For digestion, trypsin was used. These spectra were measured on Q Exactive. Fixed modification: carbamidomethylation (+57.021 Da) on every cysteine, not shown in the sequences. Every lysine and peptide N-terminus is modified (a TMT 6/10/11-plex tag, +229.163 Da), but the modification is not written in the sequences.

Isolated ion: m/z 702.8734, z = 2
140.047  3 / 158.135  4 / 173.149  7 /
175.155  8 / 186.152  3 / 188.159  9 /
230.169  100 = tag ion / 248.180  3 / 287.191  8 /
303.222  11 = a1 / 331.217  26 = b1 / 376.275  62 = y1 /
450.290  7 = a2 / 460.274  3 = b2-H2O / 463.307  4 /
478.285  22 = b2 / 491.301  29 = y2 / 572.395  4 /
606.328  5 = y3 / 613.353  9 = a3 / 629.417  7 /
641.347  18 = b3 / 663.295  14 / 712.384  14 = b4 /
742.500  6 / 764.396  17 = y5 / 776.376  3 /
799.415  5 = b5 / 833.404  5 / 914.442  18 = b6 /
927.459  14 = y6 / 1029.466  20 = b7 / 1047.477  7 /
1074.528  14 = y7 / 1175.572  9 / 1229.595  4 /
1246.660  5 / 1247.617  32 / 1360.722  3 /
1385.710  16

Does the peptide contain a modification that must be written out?
None to report.

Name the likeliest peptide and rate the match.
1) TFYASDDK, near certain, 99%

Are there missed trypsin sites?
No.

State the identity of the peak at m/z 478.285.
Assignment for m/z 478.285: b2, i.e. the first 2 residues (TF), charge 1+.

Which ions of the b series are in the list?
b1, b2, b3, b4, b5, b6 and b7.

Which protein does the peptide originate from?
Hcy-binding domain-containing protein (NEMVEDRAFT_v1g236455, A7RLS1), residues 69 to 76.